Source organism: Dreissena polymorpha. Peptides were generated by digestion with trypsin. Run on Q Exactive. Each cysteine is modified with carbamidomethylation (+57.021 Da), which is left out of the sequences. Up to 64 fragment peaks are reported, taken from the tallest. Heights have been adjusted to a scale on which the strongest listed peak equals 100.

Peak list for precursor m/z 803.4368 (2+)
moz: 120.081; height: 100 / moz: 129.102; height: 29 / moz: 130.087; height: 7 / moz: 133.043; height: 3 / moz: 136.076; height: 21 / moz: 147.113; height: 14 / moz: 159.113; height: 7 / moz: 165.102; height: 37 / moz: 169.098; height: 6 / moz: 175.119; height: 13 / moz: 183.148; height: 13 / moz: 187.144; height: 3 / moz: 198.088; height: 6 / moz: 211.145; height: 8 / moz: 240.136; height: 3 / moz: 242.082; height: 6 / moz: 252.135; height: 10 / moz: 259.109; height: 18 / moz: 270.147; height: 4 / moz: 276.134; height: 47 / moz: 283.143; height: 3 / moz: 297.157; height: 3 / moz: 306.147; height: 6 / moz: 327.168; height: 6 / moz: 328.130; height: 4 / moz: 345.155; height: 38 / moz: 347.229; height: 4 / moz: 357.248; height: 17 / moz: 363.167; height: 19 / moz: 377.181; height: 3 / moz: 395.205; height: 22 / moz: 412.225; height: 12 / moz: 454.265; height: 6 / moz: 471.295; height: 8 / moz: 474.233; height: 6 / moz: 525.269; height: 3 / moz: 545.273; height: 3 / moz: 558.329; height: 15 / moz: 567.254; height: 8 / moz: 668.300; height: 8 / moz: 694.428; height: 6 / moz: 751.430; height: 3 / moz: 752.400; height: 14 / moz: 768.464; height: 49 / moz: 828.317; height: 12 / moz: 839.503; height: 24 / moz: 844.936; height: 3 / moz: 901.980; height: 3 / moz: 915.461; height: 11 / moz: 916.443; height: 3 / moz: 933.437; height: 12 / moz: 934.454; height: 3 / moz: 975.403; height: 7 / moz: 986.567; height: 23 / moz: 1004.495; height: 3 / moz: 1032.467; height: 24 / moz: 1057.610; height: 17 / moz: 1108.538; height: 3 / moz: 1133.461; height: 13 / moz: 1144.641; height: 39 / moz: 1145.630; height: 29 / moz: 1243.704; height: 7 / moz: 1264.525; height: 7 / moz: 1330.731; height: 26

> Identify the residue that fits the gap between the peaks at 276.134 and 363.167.
Observed 87.033, residue mass 87.032, matched to serine (S).

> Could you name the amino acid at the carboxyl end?
Lysine, i.e. K.

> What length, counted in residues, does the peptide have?
A total of 15 residues.

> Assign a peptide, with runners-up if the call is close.
FQSVSAFAPISNPIK
Assignment confidence: 99%

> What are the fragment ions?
{"Imm-F": 120.08, "y1-H2O": 129.10, "y1-NH3": 130.09, "y1": 147.11, "internal AP": 169.10, "internal PI-CO": 183.15, "internal PI": 211.15, "b2-NH3": 259.11, "b2": 276.13, "internal SAF": 306.15, "b3-H2O": 345.16, "y3": 357.25, "b3": 363.17, "internal SAFA": 377.18, "y4-NH3": 454.27, "y4": 471.30, "y5": 558.33, "y7-NH3": 751.43, "y7": 768.46, "y8": 839.50, "y9": 986.57, "y10": 1057.61, "y11": 1144.64, "y12": 1243.70, "y13": 1330.73}

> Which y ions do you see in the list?
y1, y3, y4, y5, y7, y8, y9, y10, y11, y12 and y13.